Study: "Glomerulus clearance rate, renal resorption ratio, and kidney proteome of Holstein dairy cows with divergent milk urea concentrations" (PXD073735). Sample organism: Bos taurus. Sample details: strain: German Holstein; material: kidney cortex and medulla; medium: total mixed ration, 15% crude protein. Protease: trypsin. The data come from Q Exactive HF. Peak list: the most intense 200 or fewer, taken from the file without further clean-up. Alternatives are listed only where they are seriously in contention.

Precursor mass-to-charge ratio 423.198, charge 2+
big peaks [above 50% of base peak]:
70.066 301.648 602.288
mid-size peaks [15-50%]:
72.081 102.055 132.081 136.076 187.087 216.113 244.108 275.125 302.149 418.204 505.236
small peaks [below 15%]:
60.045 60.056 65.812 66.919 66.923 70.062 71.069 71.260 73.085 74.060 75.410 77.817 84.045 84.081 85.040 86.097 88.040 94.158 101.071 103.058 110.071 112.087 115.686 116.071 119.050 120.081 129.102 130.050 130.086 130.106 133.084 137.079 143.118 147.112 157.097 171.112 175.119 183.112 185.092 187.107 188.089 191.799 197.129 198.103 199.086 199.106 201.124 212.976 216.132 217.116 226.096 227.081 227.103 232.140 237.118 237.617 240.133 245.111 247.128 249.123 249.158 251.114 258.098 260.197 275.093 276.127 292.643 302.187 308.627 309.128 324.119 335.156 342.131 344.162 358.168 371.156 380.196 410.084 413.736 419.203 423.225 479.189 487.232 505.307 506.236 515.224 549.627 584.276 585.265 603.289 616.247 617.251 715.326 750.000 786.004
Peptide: GWPSGEGR
Estimated confidence: 0.99
Mods: none
Chemical formula: C36H52N12O12
Share of listed intensity explained: 60%
Backbone bonds with an ion: 5 of 7
Source protein: 4-hydroxy-2-oxoglutarate aldolase, mitochondrial (HOGA1, Q0P5I5)
Position in protein: 24-31
Order not shown by the fragments: G1-W2, G5-E6
Assigned peaks:
imm S 60.045
imm P 70.066
imm P iso1 71.069
imm E-H2O 84.045
imm E 102.055
imm E iso1 103.058
imm R-NH3 112.087
PS-CO internal 157.097
y1 175.119
PS internal 185.092
a2 216.113
a2 iso1 217.116
b2-H2O 226.096
y2 232.140
b2 244.108
b2 iso1 245.111
y6-H2O 2+ 292.643
y6 2+ 301.648
y6 2+ iso1 302.149
PSGE internal 371.156
y4 418.204
y5 505.236
y5 iso1 506.236
y6-H2O 584.276
y6-NH3 585.265
y6 602.288
y6 iso1 603.289